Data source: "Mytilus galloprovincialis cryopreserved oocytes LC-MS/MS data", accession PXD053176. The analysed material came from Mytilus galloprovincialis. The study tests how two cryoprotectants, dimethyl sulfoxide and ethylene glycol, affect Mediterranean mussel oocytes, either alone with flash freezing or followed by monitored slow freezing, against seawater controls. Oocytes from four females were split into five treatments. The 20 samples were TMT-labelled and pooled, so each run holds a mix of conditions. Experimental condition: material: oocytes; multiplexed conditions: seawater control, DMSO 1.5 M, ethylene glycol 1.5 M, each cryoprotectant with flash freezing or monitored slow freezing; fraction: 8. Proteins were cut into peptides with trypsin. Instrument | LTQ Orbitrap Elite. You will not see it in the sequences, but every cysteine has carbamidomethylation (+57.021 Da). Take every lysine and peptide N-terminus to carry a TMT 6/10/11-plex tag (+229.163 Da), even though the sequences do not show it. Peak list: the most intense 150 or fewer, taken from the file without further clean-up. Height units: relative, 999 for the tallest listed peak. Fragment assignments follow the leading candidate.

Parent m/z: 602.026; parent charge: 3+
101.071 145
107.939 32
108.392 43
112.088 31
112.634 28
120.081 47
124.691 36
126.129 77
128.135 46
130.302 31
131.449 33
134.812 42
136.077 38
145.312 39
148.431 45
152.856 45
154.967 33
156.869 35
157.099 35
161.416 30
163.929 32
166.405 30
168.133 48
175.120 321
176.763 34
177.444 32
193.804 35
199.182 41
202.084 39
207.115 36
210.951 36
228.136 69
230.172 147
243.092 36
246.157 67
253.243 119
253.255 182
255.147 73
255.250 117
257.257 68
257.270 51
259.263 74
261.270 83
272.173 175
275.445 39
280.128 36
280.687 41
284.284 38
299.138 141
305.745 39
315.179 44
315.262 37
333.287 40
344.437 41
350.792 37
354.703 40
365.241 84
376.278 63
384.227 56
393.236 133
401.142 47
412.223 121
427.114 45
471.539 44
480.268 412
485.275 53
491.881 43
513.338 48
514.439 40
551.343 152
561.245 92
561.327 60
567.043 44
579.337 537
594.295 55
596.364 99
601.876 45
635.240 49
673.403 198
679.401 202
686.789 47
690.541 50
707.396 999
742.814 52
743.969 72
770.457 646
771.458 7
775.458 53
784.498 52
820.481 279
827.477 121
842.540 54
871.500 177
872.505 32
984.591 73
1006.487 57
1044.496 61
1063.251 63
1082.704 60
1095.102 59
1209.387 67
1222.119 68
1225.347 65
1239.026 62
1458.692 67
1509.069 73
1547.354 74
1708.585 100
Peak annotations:
mz,ion
101.071,imm(Q)
112.088,imm(R-NH3)
126.129,reporter ion
128.135,reporter ion
136.077,imm(Y)
175.120,y1
202.084,SN internal
228.136,VQ internal
230.172,intact tag
246.157,y2
299.138,PSN internal
365.241,a1
393.236,b1
412.223,PSNL internal
480.268,b2
551.343,a3
561.327,b3-H2O
579.337,b3
673.403,y6
679.401,a4
707.396,b4
770.457,y7
771.458,y7 iso1
820.481,b5
871.500,y8
872.505,y8 iso1
984.591,y9
Leading candidate: YSVQLLTPSNLLAR, high, 99%
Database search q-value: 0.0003 | Species: Mytilus galloprovincialis